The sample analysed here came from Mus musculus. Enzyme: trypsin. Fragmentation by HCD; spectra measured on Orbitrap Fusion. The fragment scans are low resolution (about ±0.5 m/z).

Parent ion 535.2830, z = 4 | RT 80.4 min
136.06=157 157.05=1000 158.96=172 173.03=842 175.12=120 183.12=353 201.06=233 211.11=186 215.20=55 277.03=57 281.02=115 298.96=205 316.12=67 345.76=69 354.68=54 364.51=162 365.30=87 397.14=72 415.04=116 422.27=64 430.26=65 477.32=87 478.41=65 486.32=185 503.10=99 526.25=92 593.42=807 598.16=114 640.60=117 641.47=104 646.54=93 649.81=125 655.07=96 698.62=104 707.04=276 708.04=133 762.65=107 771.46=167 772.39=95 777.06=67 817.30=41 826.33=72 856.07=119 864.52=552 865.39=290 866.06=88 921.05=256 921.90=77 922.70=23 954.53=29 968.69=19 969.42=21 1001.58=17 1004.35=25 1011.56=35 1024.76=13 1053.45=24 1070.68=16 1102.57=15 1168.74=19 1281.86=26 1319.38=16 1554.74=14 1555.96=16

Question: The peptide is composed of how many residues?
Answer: The peptide has 17 residues.

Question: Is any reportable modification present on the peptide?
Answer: No, none to report.

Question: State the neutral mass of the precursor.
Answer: The neutral mass is 2137.103 Da, from (m/z − 1.00728) × 4.

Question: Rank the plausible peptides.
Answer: TVPLWENIDVQDFIHRR, probability 0.99

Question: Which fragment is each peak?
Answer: 175.12 -> y1 | 422.27 -> y6^2+ | 486.32 -> y7^2+ | 1070.68 -> y8 | 593.42 -> y9^2+ | 649.81 -> y10^2+ | 707.04 -> y11^2+ | 771.46 -> y12^2+ | 864.52 -> y13^2+ | 921.05 -> y14^2+ | 969.42 -> y15^2+ | 201.06 -> b2 | 477.32 -> b8^2+ | 157.05 -> y1-H2O | 826.33 -> y6-NH3 | 954.53 -> y7-NH3 | 762.65 -> y12-H2O^2+ | 183.12 -> b2-H2O | 173.03 -> a2 | 158.96 -> imm. W

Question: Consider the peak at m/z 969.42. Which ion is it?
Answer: mz=969.42; ion=y15^2+; description=the last 15 residues (PLWENIDVQDFIHRR), charge 2+

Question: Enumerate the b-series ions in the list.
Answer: b2 and b8.

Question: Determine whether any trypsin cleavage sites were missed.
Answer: 1 missed, following R16.